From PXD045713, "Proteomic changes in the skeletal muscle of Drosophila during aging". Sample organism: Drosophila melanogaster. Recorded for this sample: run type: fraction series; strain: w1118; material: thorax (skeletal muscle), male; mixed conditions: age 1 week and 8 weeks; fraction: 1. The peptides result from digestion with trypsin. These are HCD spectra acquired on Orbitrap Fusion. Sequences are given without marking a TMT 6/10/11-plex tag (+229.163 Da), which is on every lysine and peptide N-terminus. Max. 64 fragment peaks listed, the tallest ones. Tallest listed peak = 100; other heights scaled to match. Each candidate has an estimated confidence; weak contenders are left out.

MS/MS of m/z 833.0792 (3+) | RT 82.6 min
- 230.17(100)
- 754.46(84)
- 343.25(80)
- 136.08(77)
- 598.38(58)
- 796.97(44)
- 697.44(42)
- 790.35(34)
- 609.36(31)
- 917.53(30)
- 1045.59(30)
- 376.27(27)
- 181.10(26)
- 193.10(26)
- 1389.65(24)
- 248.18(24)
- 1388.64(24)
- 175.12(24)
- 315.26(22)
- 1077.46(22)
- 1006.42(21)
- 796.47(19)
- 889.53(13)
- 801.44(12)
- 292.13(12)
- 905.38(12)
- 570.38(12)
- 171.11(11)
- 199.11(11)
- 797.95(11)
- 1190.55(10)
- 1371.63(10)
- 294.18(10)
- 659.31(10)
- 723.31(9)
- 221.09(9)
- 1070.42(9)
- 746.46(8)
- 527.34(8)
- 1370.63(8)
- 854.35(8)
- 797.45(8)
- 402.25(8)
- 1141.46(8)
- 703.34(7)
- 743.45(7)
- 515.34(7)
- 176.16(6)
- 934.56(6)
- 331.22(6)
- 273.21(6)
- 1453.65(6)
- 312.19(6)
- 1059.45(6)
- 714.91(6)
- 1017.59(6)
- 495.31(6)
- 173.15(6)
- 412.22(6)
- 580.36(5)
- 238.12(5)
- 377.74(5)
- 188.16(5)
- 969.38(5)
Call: IPSAVGYQPTLATDMGSM(+15.99)QER
ID confidence: very likely, 95%
Chemical formula: C103[13C]4H174N27[15N]O36S2 | Intensity explained: 75% | Bond coverage: 13 of 20 | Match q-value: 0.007 | Order not fixed by the main ion series: P2-S3, P9-L11, G16-E20
Ions assigned:
mz,ion
175.12,y1 +R
723.31,y6
854.35,y7 +M
969.38,y8 +D
1070.42,y9 +T
1141.46,y10 +A
343.25,b1 +I
527.34,b3 +PS
598.38,b4 +A
697.44,b5 +V
754.46,b6 +G
917.53,b7 +Y
1045.59,b8 +Q
659.31,y6-CH4SO
790.35,y7-CH4SO
905.38,y8-CH4SO
1006.42,y9-CH4SO
1077.46,y10-CH4SO
1190.55,y11-CH4SO
1388.64,y13-CH4SO
580.36,b4-H2O
315.26,a1
570.38,a4
889.53,a7
1017.59,a8
171.11,int. AV
181.10,int. PT-H2O
193.10,int. GY-CO
199.11,int. PT
221.09,int. GY
292.13,int. YQ
294.18,int. PTL-H2O
312.19,int. PTL
412.22,int. PSAVG
136.08,immonium Y
230.17,intact tag
1389.65,y13-CH4SO isotope